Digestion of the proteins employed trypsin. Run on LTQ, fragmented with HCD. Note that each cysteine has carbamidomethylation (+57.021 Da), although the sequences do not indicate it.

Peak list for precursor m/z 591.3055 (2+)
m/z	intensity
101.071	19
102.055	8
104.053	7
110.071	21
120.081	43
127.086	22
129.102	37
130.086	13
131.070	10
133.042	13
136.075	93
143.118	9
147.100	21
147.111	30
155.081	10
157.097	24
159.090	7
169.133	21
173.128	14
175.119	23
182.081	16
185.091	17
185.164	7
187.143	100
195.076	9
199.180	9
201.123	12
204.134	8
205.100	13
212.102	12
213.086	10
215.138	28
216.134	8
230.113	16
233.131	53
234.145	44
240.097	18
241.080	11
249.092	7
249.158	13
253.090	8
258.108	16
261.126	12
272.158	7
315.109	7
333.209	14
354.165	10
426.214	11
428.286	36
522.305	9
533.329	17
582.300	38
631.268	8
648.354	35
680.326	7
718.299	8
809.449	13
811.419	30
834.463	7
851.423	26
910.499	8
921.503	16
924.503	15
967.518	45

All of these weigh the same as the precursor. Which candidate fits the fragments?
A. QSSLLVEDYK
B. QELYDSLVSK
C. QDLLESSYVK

QELYDSLVSK, choice B. For the b and y ions, the match counts are 1 for A, 8 for B and 1 for C.

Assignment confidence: 99%
Fragment matches: 101.071 a1, 102.055 imm(E), 129.102 y1-H2O, 130.086 y1-NH3, 136.075 imm(Y), 147.111 y1, 216.134 y2-H2O, 230.113 a2, 234.145 y2, 240.097 b2-H2O, 241.080 b2-NH3, 258.108 b2, 333.209 y3, 354.165 b3-NH3, 428.286 y4-H2O, 533.329 y5, 582.300 prec-H2O^2+, 631.268 b5-H2O, 648.354 y6, 718.299 b6-H2O, 811.419 y7, 924.503 y8